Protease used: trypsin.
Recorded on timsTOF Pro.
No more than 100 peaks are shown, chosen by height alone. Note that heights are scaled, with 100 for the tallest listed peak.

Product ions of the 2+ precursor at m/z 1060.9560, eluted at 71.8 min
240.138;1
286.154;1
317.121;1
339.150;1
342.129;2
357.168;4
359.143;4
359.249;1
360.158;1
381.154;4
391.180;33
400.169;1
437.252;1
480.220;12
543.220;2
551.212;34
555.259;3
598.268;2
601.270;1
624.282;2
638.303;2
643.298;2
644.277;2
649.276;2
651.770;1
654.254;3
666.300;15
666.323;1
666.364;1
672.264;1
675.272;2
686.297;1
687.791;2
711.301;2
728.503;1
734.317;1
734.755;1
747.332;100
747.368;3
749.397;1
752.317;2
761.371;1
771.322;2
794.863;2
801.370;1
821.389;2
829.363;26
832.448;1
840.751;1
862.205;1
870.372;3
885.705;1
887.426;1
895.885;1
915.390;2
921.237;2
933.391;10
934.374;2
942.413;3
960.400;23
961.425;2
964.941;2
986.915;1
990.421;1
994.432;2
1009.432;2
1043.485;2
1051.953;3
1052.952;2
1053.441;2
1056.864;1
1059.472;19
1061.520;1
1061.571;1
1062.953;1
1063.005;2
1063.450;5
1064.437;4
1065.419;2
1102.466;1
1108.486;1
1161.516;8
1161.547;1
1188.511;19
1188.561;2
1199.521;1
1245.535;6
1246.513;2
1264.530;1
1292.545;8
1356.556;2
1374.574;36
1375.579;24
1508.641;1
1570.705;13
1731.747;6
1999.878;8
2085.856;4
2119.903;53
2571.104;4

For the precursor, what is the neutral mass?
Taking the proton mass 1.00728 off the m/z and then multiplying by 2 gives 2119.897 Da.

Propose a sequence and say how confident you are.
- HNEVWYMVEGEPVC(cam)PTSS | confident, 99%

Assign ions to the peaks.
m/z 286.154: VW internal
m/z 360.158: MVE internal
m/z 381.154: b3
m/z 391.180: y4
m/z 480.220: b4
m/z 551.212: y5
m/z 555.259: PVC(cam)PT internal
m/z 638.303: a5
m/z 649.276: b5-NH3
m/z 666.300: b5
m/z 687.791: b11++
m/z 747.332: y7
m/z 801.370: a6
m/z 829.363: b6
m/z 915.390: y9-H2O
m/z 933.391: y9
m/z 960.400: b7
m/z 1051.953: p-H2O++
m/z 1161.516: y11
m/z 1188.511: b9
m/z 1245.535: b10
m/z 1292.545: y12
m/z 1356.556: b11-H2O
m/z 1374.574: b11
m/z 1375.579: b11 13C
m/z 1570.705: b13

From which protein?
Heme-binding protein 1 (HEBP2, C1BH52, Oncorhynchus mykiss), residues 198 to 215 (shared; other genes: 5).

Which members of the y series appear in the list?
y4, y5, y7, y9, y11 and y12.